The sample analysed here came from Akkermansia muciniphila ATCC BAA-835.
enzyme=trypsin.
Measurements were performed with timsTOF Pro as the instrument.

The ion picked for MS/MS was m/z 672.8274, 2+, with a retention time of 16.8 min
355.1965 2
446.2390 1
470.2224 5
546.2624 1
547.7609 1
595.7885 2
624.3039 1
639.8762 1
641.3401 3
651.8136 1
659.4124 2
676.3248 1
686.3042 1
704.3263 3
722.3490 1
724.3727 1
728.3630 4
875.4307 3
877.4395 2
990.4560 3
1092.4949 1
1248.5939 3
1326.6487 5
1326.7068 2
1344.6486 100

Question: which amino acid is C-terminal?
Arginine, symbol R.

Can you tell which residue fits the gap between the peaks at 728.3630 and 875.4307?
With a residue mass of 147.0684, phenylalanine (F) matches the gap of 147.0677.

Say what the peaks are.
641.3401 [y5], 728.3630 [y6], 875.4307 [y7], 990.4560 [y8], 546.2624 [y9++], 595.7885 [y10++], 624.3039 [y11++], 355.1965 [b4], 470.2224 [b5], 704.3263 [b7], 686.3042 [b7-H2O], 676.3248 [a7], 1344.6486 [p]

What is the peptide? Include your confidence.
PGVTDFSHTLDR
Conf.: very high